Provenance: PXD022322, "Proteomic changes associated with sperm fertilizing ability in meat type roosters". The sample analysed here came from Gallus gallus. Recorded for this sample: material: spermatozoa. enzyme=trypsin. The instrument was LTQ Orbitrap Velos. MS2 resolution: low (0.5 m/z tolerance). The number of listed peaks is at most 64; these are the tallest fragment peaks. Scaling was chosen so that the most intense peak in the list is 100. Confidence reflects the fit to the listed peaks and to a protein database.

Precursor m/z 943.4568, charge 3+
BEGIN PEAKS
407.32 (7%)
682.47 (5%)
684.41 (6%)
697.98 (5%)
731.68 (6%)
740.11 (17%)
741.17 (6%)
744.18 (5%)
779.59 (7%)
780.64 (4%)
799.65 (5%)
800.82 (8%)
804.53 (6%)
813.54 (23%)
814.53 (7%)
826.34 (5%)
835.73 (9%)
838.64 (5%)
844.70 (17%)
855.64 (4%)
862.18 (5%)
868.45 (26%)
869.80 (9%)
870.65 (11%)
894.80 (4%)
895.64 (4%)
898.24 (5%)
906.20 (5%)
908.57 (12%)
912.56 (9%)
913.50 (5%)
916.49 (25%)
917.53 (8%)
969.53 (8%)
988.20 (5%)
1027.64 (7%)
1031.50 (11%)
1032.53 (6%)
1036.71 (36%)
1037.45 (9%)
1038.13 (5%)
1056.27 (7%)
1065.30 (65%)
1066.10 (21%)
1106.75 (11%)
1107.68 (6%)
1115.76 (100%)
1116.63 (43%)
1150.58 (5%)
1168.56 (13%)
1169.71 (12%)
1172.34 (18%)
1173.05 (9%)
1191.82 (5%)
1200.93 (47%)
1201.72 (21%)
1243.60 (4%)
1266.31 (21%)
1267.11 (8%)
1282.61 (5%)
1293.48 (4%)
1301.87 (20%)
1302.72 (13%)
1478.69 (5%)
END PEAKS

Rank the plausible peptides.
LLAMGITGPEGHALSHSEDVEAEATHR
Confidence in the match: 99%
Alternatives: none found

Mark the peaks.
{"y6": 684.41, "y7": 813.54, "y7²⁺": 407.32, "y8": 912.56, "y11": 1243.60, "y18²⁺": 988.20, "y19²⁺": 1036.71, "y20²⁺": 1065.30, "y21²⁺": 1115.76, "y21³⁺": 744.18, "y22²⁺": 1172.34, "y23²⁺": 1200.93, "y23³⁺": 800.82, "y24²⁺": 1266.31, "y24³⁺": 844.70, "y25²⁺": 1301.87, "y25³⁺": 868.45, "b23²⁺": 1173.05, "y21-H2O²⁺": 1106.75, "b7-H2O": 682.47, "y7+i": 814.53, "y8+i": 913.50}

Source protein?
Dihydropyrimidinase (DPYS, A0A8V0YK52), residues 251 to 277.

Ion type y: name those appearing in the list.
y6, y7, y8, y11, y18, y19, y20, y21, y22, y23, y24 and y25.